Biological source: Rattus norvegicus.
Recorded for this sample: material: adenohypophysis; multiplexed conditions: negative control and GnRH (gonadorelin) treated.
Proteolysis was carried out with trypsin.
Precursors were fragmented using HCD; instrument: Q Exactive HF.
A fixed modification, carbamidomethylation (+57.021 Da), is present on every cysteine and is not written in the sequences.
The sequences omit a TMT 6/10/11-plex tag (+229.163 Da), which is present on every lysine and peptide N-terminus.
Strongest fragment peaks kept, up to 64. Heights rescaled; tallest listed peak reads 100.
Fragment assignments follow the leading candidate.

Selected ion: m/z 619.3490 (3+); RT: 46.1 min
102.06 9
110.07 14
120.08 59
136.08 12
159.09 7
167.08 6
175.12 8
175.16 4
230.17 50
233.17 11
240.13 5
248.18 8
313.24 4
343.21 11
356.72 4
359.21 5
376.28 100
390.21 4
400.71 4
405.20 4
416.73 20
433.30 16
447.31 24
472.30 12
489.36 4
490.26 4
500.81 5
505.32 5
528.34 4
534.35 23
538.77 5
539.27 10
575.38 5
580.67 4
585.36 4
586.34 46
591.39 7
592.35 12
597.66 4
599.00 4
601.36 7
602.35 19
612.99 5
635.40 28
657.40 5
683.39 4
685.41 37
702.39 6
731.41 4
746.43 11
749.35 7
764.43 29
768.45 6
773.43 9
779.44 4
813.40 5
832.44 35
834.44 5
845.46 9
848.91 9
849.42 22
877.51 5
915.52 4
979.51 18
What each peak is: imm(E) at 102.06; imm(F) at 120.08; intact tag at 230.17; b1 at 359.21; y1 at 376.28; y2 at 447.31; b2 at 472.30; y3 at 534.35; b3 at 586.34; y4 at 635.40; b4 at 685.41; y5-H2O at 746.43; y5 at 764.43; b5-CH4SO at 768.45; b5 at 832.44; y6 at 877.51; b6-CH4SO at 915.52; b6 at 979.51
Interpretation: ELNVM[Oxidation]FIETSAK
ID confidence: 99%
Next best: nothing close
Mods: oxidation on M5 | Chemical formula: C77[13C]8H140N16[15N]2O25S | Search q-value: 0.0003 | Measured neutral mass: 1855.025 Da | Stretches of unproven order: none